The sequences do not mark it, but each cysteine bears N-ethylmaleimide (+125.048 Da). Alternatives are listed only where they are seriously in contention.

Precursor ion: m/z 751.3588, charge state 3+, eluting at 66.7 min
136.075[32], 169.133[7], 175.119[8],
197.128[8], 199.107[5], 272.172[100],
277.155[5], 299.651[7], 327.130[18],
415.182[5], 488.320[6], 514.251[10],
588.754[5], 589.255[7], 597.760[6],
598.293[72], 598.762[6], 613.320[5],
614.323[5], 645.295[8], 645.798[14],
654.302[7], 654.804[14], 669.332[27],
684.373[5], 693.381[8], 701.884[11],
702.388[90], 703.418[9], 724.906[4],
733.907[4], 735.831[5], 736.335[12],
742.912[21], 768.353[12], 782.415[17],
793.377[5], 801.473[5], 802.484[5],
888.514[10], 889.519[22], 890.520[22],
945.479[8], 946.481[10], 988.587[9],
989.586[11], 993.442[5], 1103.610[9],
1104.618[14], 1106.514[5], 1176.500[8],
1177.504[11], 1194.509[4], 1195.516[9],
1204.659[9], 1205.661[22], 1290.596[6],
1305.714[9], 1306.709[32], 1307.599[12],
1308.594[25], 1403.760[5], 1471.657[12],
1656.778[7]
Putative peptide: ATTHLDEPCTLYLAPGGDPR, fairly confident, 90%
Elemental formula: C98H150N26O33S; Calculated mass: 2251.0579 Da; Mass error: -1.5 ppm; Backbone bonds with an ion: 8 of 19; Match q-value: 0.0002; Source protein: SUI1 domain-containing protein (FGENESH: predicted gene_13.81, A0A0K3CPL3); Location: 51-70; Neutral mass: 2251.055 Da; Order not shown by the fragments: A1-E7, P8-T10, P15-D18
Peak identities:
- imm Y, 136.075
- y_1+, 175.119
- y_2+, 272.172
- y_6++, 299.651
- int. PGGD, 327.130
- b_10-H2O++, 588.754
- b_10-H2O++ isotope, 589.255
- b_10++, 597.760
- y_6+, 598.293
- b_11-H2O++, 645.295
- b_11++, 654.302
- y_7+, 669.332
- b_12++, 735.831
- b_7+, 768.353
- y_8+, 782.415
- y_9+, 945.479
- b_10-H2O+, 1176.500
- b_10-H2O+ isotope, 1177.504
- b_10+, 1194.509
- b_11+, 1307.599
Probable second peptide in the scan: VPTTDVSVVDLTVR, charge 2, m/z 750.92; its peaks: b_2+ 197.128, y_4+ 488.320, b_5+ 514.251, b_6+ 613.320, y_8+ 888.514

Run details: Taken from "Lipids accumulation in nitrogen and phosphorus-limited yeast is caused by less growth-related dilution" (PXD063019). Species listed for the study: Yarrowia lipolytica and Rhodotorula toruloides. Recorded for this sample: strain: IFO0880; material: cells; method: label-free data-dependent acquisition, Orbitrap Fusion Lumos. Proteins were proteolysed with trypsin. Fragmentation: HCD.